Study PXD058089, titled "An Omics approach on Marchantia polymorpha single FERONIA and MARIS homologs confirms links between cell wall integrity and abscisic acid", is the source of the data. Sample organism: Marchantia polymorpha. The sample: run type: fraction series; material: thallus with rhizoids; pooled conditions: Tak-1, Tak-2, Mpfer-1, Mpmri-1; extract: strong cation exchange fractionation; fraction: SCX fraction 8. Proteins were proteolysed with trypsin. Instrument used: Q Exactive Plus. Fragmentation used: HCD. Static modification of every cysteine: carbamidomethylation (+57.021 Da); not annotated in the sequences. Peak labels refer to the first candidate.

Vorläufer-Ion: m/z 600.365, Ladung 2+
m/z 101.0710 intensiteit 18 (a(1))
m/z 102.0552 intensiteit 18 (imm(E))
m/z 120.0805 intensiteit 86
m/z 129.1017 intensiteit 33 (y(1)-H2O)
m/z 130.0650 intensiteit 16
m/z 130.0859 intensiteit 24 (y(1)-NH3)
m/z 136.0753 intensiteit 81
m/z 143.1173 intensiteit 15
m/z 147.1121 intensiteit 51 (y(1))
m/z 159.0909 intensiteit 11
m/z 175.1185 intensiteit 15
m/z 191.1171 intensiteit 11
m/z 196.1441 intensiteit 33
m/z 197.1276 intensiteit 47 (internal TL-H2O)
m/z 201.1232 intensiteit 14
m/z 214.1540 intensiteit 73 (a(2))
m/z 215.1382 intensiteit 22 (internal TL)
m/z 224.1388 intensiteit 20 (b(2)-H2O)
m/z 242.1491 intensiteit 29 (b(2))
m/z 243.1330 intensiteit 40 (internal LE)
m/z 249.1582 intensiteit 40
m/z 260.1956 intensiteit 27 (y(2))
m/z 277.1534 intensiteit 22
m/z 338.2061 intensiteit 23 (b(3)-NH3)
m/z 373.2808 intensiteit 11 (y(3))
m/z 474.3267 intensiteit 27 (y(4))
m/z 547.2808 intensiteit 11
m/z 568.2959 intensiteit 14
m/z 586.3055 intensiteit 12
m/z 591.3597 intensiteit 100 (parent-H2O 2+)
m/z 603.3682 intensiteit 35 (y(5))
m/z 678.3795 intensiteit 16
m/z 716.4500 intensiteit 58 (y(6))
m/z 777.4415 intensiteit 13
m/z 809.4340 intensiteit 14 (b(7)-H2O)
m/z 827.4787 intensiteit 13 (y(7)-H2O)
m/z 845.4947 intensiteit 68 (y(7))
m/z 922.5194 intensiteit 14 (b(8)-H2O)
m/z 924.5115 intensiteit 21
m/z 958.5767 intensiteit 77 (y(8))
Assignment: QLLELETLIK (confidence 0.99)
Calculated mass: 1198.7173 Da
Measured neutral mass: 1198.715 Da
Stretches of unproven order: Q1-L2